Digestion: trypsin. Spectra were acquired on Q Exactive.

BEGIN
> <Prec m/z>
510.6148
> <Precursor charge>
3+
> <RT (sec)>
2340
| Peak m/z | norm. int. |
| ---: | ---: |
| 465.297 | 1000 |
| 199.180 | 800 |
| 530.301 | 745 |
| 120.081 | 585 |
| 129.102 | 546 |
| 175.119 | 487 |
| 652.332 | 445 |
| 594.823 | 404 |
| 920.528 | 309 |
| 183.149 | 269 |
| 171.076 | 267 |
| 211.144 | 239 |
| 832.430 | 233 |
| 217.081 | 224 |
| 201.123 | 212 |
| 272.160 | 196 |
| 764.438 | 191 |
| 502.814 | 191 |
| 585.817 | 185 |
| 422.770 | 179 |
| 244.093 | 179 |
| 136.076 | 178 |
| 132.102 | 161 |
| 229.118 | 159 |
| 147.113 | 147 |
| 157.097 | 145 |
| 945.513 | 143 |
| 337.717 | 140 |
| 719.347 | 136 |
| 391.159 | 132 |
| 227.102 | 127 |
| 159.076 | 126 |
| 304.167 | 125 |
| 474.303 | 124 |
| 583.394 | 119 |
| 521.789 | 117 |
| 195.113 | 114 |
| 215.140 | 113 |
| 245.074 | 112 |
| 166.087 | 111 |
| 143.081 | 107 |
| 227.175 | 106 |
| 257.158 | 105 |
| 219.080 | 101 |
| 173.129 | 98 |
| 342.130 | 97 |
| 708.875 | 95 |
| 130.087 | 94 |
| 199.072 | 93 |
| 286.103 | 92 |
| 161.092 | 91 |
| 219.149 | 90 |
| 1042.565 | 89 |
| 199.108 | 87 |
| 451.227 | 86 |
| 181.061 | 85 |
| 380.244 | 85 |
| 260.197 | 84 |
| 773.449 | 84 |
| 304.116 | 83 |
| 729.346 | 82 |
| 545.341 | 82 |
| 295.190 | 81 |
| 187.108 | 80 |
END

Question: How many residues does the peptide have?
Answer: 12 amino acid residues.

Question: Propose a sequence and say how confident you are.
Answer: LIDEPLLERFER (very high)

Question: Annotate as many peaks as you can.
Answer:
| m/z | ion |
|---|---|
| 175.12 | y1 |
| 304.17 | y2 |
| 451.23 | y3 |
| 530.30 | y8++ |
| 594.82 | y9++ |
| 652.33 | y10++ |
| 708.88 | y11++ |
| 227.18 | b2 |
| 719.35 | y5-NH3 |
| 832.43 | y6-NH3 |
| 945.51 | y7-NH3 |
| 1042.57 | y8-NH3 |
| 521.79 | y8-NH3++ |
| 585.82 | y9-H2O++ |
| 199.18 | a2 |
| 342.13 | int DEP |
| 120.08 | imm. F |

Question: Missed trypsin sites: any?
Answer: n = 1; after R9.

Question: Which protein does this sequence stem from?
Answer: Tryptophan--tRNA ligase, cytoplasmic (AA0117_g11169, A0A4Q4N352, Alternaria alternata), residues 61 to 72 (other genes whose proteins hold it: 1).